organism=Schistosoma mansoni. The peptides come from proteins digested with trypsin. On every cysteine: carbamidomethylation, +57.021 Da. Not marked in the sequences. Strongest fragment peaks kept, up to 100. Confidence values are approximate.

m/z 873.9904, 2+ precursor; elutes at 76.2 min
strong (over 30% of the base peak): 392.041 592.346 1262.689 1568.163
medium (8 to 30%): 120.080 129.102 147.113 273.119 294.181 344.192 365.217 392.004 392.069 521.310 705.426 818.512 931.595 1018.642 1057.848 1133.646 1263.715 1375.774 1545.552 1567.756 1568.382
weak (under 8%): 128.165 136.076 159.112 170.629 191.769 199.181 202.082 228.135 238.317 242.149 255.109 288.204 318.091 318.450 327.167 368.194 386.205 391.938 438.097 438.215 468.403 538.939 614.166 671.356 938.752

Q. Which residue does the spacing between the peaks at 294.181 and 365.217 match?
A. The distance between the peaks is 71.036, which fits the residue mass of alanine (A), 71.037.

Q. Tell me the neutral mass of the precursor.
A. From (m/z − 1.00728) × 2 we get 1745.966 Da.

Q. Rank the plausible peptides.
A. VSGGALEDSLLIAGVAFK - 0.99

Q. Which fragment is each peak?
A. 147.113 [y1], 294.181 [y2], 365.217 [y3], 521.310 [y5], 592.346 [y6], 705.426 [y7], 818.512 [y8], 931.595 [y9], 1018.642 [y10], 1133.646 [y11], 1262.689 [y12], 1375.774 [y13], 129.102 [y1-H2O], 159.112 [a2], 202.082 [int. SGG], 228.135 [int. AGV], 242.149 [int. GAL], 273.119 [int. SGGA], 120.080 [immonium F]

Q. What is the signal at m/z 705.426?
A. For m/z 705.426, the assignment is y7: the last 7 residues (IAGVAFK), charge 1+.

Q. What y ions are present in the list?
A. y1, y2, y3, y5, y6, y7, y8, y9, y10, y11, y12 and y13.

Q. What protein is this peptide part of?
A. T-complex protein 1 subunit eta (A0A3Q0KPW4), residues 201 to 218.

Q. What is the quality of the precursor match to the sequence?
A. Theoretical m/z = 873.9855, thus error = +5.7 ppm.